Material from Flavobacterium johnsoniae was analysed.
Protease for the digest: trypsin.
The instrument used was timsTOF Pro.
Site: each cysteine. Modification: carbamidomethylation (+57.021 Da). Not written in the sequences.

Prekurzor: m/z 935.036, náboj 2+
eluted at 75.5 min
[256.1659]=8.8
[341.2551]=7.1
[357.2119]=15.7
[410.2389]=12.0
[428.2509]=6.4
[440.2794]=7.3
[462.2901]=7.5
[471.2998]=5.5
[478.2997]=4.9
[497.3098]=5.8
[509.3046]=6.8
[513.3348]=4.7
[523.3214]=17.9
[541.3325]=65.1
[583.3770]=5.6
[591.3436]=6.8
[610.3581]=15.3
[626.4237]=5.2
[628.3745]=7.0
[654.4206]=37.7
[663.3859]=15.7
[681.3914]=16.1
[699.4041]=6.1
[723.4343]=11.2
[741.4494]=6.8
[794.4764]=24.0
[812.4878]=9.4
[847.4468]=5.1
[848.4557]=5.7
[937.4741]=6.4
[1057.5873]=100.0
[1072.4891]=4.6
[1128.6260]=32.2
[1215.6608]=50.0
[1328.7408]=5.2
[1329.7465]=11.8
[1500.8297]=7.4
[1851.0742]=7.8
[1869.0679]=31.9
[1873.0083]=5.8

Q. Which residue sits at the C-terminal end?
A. Residue: lysine (K).

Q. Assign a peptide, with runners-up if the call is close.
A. IAALTAISAPIANAETLTK
Match confidence: very strong

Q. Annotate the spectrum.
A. y4 462.2901, y8 847.4468, y10 +PI 1057.5873, y11 +A 1128.6260, y12 +S 1215.6608, y13 +I 1328.7408, y15 +TA 1500.8297, b3 +IAA 256.1659, b6 +LTA 541.3325, b7 +I 654.4206, b8 +S 741.4494, b9 +A 812.4878, b6-18 523.3214, b8-18 723.4343, b9-18 794.4764, a7 626.4237, p 1869.0679, int. AALT 357.2119

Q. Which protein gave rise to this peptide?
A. Elongation factor Ts (tsf, A5FJI4), residues 158 to 176.